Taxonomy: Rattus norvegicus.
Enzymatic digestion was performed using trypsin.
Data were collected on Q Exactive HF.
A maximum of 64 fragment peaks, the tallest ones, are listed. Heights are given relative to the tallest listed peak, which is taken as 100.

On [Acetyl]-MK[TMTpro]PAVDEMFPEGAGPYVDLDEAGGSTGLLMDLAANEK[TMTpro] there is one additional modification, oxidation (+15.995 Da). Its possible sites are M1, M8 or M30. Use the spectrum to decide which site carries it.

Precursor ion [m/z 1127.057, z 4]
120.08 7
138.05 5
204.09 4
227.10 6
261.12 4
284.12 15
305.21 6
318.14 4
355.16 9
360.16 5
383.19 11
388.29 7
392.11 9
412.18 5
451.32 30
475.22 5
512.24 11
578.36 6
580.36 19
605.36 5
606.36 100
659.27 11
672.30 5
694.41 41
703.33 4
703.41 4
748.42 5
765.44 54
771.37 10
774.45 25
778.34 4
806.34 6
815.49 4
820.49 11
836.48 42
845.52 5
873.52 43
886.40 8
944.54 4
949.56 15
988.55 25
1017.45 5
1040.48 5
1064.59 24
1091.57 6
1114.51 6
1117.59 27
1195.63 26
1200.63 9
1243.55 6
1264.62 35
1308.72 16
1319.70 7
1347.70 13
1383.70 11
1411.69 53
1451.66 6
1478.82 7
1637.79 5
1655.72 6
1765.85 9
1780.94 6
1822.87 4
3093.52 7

Localization to M8 is in line with b2 at 606.36, b5 at 873.52 and b7 at 1117.59; localization to M1 is not. M8, not M30, is consistent with y8 at 1195.63, b8 at 1264.62 and b9 at 1411.69. Modified at M8: [Acetyl]-MK[TMTpro]PAVDEM[Oxidation]FPEGAGPYVDLDEAGGSTGLLMDLAANEK[TMTpro].

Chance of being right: 99%
Labelled peaks:
* 606.36 = b2
* 765.44 = y4
* 1411.69 = b9
* 873.52 = b5
* 836.48 = y5
* 694.41 = y3
* 1264.62 = b8
* 451.32 = y1
* 1117.59 = b7
* 1195.63 = y8
* 774.45 = b4
* 988.55 = b6
* 1064.59 = y7
* 580.36 = y2
* 1308.72 = y9
* 949.56 = y6
* 284.12 = int. PEG
* 1347.70 = b9-64
* 659.27 = int. PAVDEM[Oxidation]
* 1383.70 = a9
* 383.19 = int. PAVD
* 512.24 = int. PAVDE
* 392.11 = int. DEM[Oxidation]
* 1200.63 = b8-64
* 1765.85 = b13
* 355.16 = int. PEGA
* 120.08 = immonium F
* 1478.82 = y11
* 1780.94 = y15
* 227.10 = int. PE
* 305.21 = intact tag
* 578.36 = a2
* 475.22 = int. PYVD
* 360.16 = int. LMD
* 412.18 = int. PEGAG
* 845.52 = a5
* 748.42 = y4-17
* 1637.79 = b11
* 1822.87 = b14
* 261.12 = int. PY
* 703.33 = int. PYVDLD
* 703.41 = b3
* 318.14 = int. GPY